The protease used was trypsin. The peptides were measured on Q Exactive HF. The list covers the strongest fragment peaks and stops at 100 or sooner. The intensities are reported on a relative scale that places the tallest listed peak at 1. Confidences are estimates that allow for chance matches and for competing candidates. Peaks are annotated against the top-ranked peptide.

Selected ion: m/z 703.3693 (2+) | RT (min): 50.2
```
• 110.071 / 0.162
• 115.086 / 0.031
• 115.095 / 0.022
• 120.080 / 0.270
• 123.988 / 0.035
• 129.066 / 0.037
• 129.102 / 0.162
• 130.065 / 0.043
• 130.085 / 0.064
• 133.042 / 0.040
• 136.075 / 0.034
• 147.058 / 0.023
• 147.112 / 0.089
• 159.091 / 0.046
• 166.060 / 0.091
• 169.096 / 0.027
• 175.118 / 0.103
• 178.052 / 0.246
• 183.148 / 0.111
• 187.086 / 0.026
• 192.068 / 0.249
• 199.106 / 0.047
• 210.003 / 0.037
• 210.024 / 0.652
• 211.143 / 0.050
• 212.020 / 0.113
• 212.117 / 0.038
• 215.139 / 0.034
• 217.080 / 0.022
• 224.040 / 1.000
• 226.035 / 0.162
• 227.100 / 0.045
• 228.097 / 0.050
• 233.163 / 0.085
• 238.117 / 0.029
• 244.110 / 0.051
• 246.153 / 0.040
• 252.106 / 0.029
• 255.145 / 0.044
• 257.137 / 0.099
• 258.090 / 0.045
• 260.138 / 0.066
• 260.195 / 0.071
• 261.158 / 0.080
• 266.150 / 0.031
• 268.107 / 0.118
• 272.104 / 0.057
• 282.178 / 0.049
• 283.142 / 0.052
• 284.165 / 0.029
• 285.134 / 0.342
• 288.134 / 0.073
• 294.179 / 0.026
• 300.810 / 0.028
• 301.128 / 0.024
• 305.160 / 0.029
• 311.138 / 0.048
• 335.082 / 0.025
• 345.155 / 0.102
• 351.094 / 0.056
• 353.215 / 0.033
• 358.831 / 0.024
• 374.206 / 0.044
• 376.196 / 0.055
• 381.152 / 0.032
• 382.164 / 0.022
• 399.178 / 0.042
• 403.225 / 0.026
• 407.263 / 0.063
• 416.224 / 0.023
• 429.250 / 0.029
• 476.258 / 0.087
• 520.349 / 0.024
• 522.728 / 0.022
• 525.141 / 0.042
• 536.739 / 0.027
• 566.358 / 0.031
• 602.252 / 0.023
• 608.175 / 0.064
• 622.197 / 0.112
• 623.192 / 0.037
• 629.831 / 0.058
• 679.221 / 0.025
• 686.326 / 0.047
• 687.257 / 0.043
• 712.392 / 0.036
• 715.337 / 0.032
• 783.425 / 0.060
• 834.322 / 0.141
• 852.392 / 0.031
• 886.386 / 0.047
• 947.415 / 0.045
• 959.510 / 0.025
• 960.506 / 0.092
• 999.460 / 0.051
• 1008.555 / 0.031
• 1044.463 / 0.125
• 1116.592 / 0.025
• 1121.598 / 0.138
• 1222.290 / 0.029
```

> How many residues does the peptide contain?
A total of 11 residues.

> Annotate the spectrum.
147.112: y1, 260.195: y2, 407.263: y3, 520.349: y4, 1121.598: y9, 629.831: y10(2+), 285.134: b2, 399.178: b3, 886.386: b7, 999.460: b8, 129.102: y1-H2O, 130.085: y1-NH3, 257.137: a2, 110.071: Imm-H, 120.080: Imm-F

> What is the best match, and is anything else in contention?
{"FHNEMLNLFLK": "99%"}

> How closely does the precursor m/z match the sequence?
We calculate m/z 703.3685, so the error is +1.2 ppm.

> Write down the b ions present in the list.
b2, b3, b7 and b8.

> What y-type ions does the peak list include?
y1, y2, y3, y4, y9 and y10.